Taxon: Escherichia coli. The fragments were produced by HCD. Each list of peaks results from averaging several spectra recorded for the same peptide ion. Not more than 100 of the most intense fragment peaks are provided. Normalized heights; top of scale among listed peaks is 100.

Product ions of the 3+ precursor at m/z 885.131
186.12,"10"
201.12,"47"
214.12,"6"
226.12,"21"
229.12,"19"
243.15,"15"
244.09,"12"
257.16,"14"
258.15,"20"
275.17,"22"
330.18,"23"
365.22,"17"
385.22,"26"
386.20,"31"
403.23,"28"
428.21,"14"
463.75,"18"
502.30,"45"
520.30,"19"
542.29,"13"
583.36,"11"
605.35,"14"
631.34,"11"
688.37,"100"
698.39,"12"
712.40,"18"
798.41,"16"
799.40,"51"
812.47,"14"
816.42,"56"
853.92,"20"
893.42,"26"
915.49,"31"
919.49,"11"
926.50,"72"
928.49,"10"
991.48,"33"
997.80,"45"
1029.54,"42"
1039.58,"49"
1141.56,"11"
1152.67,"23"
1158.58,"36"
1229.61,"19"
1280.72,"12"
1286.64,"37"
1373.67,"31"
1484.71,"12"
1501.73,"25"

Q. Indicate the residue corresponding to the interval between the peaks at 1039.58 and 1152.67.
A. gap=113.09; residue=leucine or isoleucine (L/I); residue mass=113.08

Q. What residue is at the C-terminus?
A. K = lysine.

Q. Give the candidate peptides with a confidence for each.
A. DINKAGLVDILGASGAENVQGEVQQK
Assignment confidence: firm
Other candidates: -

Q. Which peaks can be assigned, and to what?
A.
internal NV-CO 186.12
a2 201.12
internal NV 214.12
b2 229.12
internal NK 243.15
internal EN 244.09
y2-H2O 257.16
y2-NH3 258.15
y2 275.17
y3-H2O 385.22
y3-NH3 386.20
y3 403.23
b9++ 463.75
y4 502.30
b10++ 520.30
b5 542.29
b12++ 605.35
y5 631.34
y6 688.37
b7 712.40
y7-H2O 798.41
y7-NH3 799.40
y7 816.42
y8 915.49
b19++ 919.49
b9 926.50
y9 1029.54
b10 1039.58
y10-NH3 1141.56
b11 1152.67
y10 1158.58
y11 1229.61
b13 1280.72
y12 1286.64
y13 1373.67
y15-NH3 1484.71
y15 1501.73

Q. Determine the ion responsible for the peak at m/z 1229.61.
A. The ion y11 accounts for m/z 1229.61: the last 11 residues (AENVQGEVQQK), charge 1+.